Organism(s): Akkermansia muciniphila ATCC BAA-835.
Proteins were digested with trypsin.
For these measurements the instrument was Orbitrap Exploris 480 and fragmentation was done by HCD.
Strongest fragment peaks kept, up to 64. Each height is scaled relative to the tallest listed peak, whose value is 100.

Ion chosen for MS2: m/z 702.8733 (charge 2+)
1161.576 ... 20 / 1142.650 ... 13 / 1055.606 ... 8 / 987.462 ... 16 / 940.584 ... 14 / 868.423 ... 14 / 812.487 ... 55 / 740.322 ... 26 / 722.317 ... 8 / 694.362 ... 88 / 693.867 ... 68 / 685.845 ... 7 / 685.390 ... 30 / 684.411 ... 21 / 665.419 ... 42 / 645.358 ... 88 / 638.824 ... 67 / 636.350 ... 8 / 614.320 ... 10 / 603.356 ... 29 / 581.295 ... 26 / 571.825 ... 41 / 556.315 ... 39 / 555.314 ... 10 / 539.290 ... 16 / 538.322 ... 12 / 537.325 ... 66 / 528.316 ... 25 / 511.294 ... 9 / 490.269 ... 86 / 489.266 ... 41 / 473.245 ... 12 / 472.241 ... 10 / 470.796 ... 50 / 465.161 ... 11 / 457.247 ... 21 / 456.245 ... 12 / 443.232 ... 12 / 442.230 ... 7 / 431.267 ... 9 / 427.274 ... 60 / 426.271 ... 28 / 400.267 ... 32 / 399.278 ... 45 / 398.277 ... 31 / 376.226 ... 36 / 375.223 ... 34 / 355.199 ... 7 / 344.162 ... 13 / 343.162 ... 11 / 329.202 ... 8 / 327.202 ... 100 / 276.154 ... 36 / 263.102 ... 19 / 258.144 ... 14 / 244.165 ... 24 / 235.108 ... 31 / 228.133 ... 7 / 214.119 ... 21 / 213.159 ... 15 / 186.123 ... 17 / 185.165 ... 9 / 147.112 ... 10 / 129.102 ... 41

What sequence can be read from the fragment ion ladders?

Precursor at m/z 702.8733 and 2+, hence neutral mass 1403.732 Da.

y ions read from the C-terminal end; the starting point is water plus a proton (19.018):
y1 147.112: +128.094 = K
y2 244.165: +97.053 = P
y3 400.267: +156.102 = R
y4 537.325: +137.058 = H
y5 665.419: +128.094 = K
y6 812.487: +147.068 = F
y7 940.584: +128.097 = K
y8 1055.606: +115.022 = D
y9 1142.650: +87.044 = S
Subtracting the last y ion from MH+: 262.09 = a gap (could be D + F, or M + M, in either order)

b series, reading in from the N-terminus, initial value a proton (1.007):
b2 263.102: +262.095 = a gap (could be D + F, or M + M, in either order)
b4 465.161: +202.059 = a gap (could be A + M, or C + V, or D + S, in either order)
b6 740.322: +275.161 = a gap (could be F + K, in either order)
b7 868.423: +128.101 = K
b9 1161.576: +293.153 = a gap (could be H + R, in either order)
The last b ion falls 225.15 short of MH+ minus water, which corresponds to a gap (could be K + P, in either order)

Sequence with mass gaps: {262.095}SDKFKHRPK.

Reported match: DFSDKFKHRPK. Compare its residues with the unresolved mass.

262.095: DF, 262.095 by calculation
The whole peptide comes to 1403.731 Da, against 1403.732 measured.

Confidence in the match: almost certain, 99%
Matched peaks:
prec-NH3++	694.362
y10++	645.358
prec-H2O++	693.867
y4	537.325
y6	812.487
y7++	470.796
y5	665.419
y1-H2O	129.102
y9++	571.825
y3	400.267
a2	235.108
b9++	581.295
b6	740.322
y2	244.165
b9	1161.576
b2	263.102
b8-H2O	987.462
y7	940.584
b7	868.423
y9	1142.650
b4	465.161
y1	147.112
b6-H2O	722.317
y8	1055.606
y10-H2O++	636.350